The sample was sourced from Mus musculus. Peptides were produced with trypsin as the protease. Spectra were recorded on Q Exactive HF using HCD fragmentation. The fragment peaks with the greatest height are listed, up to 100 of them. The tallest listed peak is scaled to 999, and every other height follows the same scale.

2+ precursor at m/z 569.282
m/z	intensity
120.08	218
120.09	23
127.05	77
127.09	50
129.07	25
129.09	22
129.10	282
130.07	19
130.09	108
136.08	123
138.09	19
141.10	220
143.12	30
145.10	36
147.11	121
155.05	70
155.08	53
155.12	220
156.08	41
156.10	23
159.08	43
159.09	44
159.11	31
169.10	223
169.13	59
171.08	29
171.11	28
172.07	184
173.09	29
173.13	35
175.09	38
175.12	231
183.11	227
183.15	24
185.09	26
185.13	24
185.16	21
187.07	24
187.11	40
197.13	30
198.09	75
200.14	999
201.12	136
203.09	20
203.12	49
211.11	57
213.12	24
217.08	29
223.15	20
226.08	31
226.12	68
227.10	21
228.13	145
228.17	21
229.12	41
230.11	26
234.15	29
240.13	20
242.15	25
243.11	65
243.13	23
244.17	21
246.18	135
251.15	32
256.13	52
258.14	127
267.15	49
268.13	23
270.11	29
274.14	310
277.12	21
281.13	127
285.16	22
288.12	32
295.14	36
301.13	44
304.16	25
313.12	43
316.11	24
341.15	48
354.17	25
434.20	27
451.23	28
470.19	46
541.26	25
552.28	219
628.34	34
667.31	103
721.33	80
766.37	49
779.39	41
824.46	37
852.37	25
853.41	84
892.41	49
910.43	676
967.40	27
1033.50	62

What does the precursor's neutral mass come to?
1136.549 Da [(m/z − 1.00728) × 2].

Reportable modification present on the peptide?
The answer is no.

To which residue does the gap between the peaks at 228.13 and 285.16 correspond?
The observed gap, 57.03, agrees with the residue mass of glycine (G), 57.02.

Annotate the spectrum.
| m/z | ion |
|---|---|
| 120.08 | immonium F |
| 175.12 | y(1) |
| 200.14 | a(2) |
| 211.11 | b(2)-17 |
| 228.13 | b(2) |
| 240.13 | internal-IGS-18 |
| 258.14 | internal-IGS |
| 267.15 | b(3)-18 |
| 268.13 | b(3)-17 |
| 285.16 | b(3) |
| 304.16 | y(2) |
| 354.17 | b(4)-18 |
| 434.20 | y(3)-17 |
| 451.23 | y(3) |
| 552.28 | y(4) |
| 667.31 | y(5) |
| 766.37 | y(6) |
| 853.41 | y(7) |
| 892.41 | y(8)-18 |
| 910.43 | y(8) |

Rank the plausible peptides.
NIGSVDTFER [confident]

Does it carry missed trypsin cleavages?
None.

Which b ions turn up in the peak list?
b2 and b3.